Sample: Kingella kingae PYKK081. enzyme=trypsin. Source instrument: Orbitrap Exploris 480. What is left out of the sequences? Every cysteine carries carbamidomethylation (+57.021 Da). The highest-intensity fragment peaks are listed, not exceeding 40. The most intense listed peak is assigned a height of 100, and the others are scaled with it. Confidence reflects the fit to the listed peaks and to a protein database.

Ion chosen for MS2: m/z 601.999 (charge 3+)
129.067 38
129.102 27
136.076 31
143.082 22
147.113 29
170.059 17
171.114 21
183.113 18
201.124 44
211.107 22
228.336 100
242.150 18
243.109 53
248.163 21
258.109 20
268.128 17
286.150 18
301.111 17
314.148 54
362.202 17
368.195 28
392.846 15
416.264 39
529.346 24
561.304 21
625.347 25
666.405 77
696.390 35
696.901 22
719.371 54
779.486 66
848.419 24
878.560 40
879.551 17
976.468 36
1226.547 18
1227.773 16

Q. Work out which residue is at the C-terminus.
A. Arginine, symbol R.

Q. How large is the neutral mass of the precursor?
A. It is 1802.975 Da, since (m/z − 1.00728) × 3 gives that value.

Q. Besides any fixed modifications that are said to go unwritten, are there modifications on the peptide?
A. Modifications to report: none.

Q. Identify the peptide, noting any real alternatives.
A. GANAVAAADGQVIHIGALR
How sure: high

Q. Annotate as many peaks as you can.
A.
* 666.405 = y6
* 779.486 = y7
* 314.148 = b4
* 243.109 = b3
* 878.560 = y8
* 416.264 = y4
* 129.067 = b2
* 696.390 = y14++
* 625.347 = y12++
* 529.346 = y5
* 258.109 = internal-AAD
* 242.150 = internal-AVA
* 286.150 = a4